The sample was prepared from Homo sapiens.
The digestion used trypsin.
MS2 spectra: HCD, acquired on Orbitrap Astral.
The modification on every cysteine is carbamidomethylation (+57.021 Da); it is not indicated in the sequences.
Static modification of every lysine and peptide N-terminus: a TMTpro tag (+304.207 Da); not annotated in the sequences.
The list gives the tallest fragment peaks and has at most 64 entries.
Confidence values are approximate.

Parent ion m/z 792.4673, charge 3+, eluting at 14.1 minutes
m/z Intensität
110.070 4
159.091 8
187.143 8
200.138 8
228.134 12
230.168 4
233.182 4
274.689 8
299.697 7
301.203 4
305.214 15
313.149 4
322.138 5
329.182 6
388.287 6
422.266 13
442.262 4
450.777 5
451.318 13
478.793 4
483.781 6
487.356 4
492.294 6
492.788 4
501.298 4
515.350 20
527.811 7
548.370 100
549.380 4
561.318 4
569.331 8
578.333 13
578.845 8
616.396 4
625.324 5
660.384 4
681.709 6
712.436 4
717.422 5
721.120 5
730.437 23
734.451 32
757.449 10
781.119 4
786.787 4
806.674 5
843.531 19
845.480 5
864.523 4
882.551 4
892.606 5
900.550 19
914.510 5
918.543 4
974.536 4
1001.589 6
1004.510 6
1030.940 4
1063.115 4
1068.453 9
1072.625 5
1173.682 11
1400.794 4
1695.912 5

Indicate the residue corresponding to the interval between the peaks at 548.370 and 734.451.
The gap equals 186.081 and corresponds to tryptophan (W), which has a residue mass of 186.079.

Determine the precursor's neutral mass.
By the relation M = (m/z − 1.00728) × 3, M is 2374.380 Da.

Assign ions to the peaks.
451.318 is y1+ +K; 548.370 is y2+ +P; 274.689 is y2++; 734.451 is y3+ +W; 515.350 is b2+ +PL; 616.396 is b3+ +T; 730.437 is b4+ +N; 843.531 is b5+ +L; 900.550 is b6+ +G; 1001.589 is b7+ +T; 1072.625 is b8+ +A; 1173.682 is b9+ +T; 1400.794 is b11+ +LN; 717.422 is y3-NH3+; 845.480 is y4-NH3+; 712.436 is b4-H2O+; 487.356 is a2+; 786.787 is precursor-NH3+++; 200.138 is internal-NL-CO; 228.134 is internal-NL; 329.182 is internal-LTN; 442.262 is internal-LTNL; 159.091 is imm W; 305.214 is cleaved tag

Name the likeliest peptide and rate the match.
PLTNLGTATLNIQWPK
How sure: near certain, 99%

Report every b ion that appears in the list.
b2, b3, b4, b5, b6, b7, b8, b9 and b11.

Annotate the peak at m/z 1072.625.
m/z 1072.625 = b8+; the first 8 residues (PLTNLGTA), charge 1+.